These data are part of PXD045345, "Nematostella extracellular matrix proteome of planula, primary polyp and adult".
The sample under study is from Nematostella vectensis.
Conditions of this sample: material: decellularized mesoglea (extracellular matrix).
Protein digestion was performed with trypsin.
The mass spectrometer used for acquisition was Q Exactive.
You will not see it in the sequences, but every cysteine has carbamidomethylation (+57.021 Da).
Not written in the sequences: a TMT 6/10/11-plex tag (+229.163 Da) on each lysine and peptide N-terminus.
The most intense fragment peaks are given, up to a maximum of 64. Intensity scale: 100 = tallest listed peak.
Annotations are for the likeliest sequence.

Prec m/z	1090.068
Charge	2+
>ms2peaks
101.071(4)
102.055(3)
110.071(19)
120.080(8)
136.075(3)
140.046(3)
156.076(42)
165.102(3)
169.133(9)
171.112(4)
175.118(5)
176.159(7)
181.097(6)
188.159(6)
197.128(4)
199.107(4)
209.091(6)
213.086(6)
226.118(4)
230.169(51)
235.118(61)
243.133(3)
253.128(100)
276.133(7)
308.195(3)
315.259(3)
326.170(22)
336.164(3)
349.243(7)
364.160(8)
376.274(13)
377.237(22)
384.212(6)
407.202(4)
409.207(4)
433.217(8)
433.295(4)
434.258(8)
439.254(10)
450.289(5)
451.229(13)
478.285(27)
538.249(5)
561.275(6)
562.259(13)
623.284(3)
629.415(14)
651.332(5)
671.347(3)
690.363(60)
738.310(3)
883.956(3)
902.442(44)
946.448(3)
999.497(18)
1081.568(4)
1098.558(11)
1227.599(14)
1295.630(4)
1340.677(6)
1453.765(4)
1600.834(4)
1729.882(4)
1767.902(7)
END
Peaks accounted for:
101.071	imm(Q)
102.055	imm(E)
110.071	imm(H)
120.080	imm(F)
156.076	y1
169.133	internal PV-28
171.112	internal TP-28
181.097	internal TP-18
197.128	internal PV
199.107	internal TP
213.086	internal PD
226.118	internal QP
230.169	tag ion
235.118	y2-18
243.133	internal EL
253.128	y2
276.133	internal FQ
326.170	internal PVE
336.164	y3-18
349.243	a1
377.237	b1
409.207	internal PDPV
433.217	y4-18
439.254	internal PVEL
450.289	a2
451.229	y4
478.285	b2
538.249	internal PDPVE
561.275	y5-18
562.259	y5-17
651.332	internal PDPVEL
690.363	b4
902.442	b6
999.497	b7
1081.568	y9
1098.558	b8
1227.599	b9
1340.677	b10
1453.765	b11
1600.834	b12
Sequence: FTPDPDPVELLFQPTPH (0.99)
Mods: only the fixed ones; Formula: C100[13C]4H152N21[15N]O29; Calculated monoisotopic mass: 2178.1200 Da; Matched intensity: 84%; Bond coverage: 13 of 16; Source protein: Uncharacterized protein (NEMVEDRAFT_v1g222210, A7T4H0); Protein positions: 384-400; Taxon: Nematostella vectensis; Measured neutral mass: 2178.121 Da; Cleavage: one end was not made by the enzyme